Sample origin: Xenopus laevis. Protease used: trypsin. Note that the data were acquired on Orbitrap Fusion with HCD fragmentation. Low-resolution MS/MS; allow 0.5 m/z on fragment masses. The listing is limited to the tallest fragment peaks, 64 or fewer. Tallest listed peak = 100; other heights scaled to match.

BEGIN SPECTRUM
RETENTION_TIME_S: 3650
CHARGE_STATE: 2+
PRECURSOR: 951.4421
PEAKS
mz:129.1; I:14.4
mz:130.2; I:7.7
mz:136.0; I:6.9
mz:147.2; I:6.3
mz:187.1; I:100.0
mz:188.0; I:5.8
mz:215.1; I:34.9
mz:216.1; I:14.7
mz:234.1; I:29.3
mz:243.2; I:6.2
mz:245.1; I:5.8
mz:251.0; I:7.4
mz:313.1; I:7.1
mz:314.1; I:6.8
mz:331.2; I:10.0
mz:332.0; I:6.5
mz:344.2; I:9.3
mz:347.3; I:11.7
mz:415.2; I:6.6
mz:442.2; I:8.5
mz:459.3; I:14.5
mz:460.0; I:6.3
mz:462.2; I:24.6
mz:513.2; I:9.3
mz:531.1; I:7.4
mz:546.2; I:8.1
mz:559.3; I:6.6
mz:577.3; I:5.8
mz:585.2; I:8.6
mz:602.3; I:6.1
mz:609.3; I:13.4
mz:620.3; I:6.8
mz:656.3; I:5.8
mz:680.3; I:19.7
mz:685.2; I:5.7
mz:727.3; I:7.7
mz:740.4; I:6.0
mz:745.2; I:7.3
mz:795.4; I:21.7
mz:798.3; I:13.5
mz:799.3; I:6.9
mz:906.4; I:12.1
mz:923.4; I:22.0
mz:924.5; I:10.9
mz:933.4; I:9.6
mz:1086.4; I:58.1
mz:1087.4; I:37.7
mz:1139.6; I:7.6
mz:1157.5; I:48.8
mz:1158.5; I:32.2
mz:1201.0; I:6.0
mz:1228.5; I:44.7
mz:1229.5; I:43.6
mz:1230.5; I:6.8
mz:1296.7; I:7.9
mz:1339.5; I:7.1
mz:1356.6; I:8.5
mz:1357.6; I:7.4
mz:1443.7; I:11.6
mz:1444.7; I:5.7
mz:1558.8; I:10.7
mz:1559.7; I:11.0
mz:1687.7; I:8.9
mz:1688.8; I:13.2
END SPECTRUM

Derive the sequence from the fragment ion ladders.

The precursor's neutral mass is 1900.870 Da, given m/z 951.4421 and charge 2+.

With water plus a proton (19.018) as the starting point, the y ladder from the C-terminus reads:
y1 147.2: +128.2 = K/Q
y2 234.1: +86.9 = S
y3 347.3: +113.2 = L/I
y5 609.3: +262.0 = a gap that could be D + F, or D + M(+15.99), or M + M, or V + Y
y6 680.3: +71.0 = A
y7 795.4: +115.1 = D
y8 923.4: +128.0 = K/Q
y9 1086.4: +163.0 = Y
y10 1157.5: +71.1 = A
y11 1228.5: +71.0 = A
y12 1356.6: +128.1 = K/Q
y13 1443.7: +87.1 = S
y14 1558.8: +115.1 = D
y15 1687.7: +128.9 = E
Delta mass, final y ion to intact peptide (MH+): 214.2 = a gap that could be D + V, or L/I + T

b fragments, read from the N-terminus, starting with one proton (1.007):
b2 215.1: +214.1 = a gap that could be D + V, or L/I + T
b3 344.2: +129.1 = E
b4 459.3: +115.1 = D
b5 546.2: +86.9 = S
b7 745.2: +199.0 = a gap that could be A + K/Q

Sequence with mass gaps: {214.1}EDS(K/Q)AAY(K/Q)DA{262.0}LS(K/Q). Each L may be isoleucine.

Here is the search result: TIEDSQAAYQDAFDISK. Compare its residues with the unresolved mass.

TI weighs 214.132, for the gap of 214.1.
FD weighs 262.095, for the gap of 262.0.
Its calculated mass is 1900.869 Da, and the precursor gives 1900.870.

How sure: near certain, 99%
Annotated peaks:
129.1 → y1-H2O
136.0 → immonium Y
147.2 → y1
187.1 → a2
215.1 → b2
234.1 → y2
344.2 → b3
347.3 → y3
442.2 → b4-NH3
459.3 → b4
462.2 → y4 or y8++
546.2 → b5
609.3 → y5
656.3 → b6-H2O
680.3 → y6
727.3 → b7-H2O
745.2 → b7
795.4 → y7
798.3 → b8-H2O
906.4 → y8-NH3
923.4 → y8
924.5 → y8 M+1
1086.4 → y9
1087.4 → y9 M+1
1139.6 → y10-H2O
1157.5 → y10
1158.5 → y10 M+1
1228.5 → y11
1229.5 → y11 M+1
1356.6 → y12
1357.6 → y12 M+1
1443.7 → y13
1444.7 → y13 M+1
1558.8 → y14
1559.7 → y14 M+1
1687.7 → y15